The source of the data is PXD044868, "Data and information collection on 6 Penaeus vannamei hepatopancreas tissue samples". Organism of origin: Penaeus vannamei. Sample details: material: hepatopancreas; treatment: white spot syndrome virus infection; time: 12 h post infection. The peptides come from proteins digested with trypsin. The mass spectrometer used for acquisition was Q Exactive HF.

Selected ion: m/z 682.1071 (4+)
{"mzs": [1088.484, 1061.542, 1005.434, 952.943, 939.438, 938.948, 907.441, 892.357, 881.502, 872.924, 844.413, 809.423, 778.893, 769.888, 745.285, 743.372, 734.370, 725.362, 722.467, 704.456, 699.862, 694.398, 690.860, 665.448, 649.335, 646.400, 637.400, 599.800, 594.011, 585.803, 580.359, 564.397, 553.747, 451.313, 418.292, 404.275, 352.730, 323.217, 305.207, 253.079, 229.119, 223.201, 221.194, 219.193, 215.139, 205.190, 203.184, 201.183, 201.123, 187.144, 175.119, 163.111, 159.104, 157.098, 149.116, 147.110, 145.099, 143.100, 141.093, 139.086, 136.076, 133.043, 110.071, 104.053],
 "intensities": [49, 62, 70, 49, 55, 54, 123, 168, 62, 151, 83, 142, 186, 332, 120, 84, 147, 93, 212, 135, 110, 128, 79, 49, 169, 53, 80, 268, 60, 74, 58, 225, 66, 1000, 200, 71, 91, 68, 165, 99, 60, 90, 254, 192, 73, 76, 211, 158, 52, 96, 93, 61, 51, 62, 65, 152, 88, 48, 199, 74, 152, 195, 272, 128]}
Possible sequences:
1) (+304.21)-LLDNEGDHVTSAMGC(+57.02)VGTIK(+304.21): 99%
Modifications: an iTRAQ 8-plex tag on the N-terminus, carbamidomethylation on C15 and an iTRAQ 8-plex tag on K20 | Calculated mass: 2724.4036 Da | Error: -1.6 ppm | Intensity explained: 55% | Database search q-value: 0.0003 | Taxon: Penaeus vannamei | Neutral mass: 2724.399 Da
Peak assignments: 104.053: imm(M); 110.071: imm(H); 133.043: imm(C(cam)); 157.098: int. VG; 187.144: int. TI-28; 201.123: int. VT; 215.139: int. TI; 229.119: int. LD; 352.730: y4-18^2; 418.292: b1; 451.313: y1; 564.397: y2; 599.800: b8^2; 646.400: b3; 649.335: b9^2; 665.448: y3; 690.860: b10-18^2; 699.862: b10^2; 704.456: y4-18; 722.467: y4; 734.370: b11-18^2; 743.372: b11^2; 769.888: b12-18^2; 778.893: b12^2; 844.413: b13^2; 872.924: b14^2; 952.943: b15^2; 1061.542: b7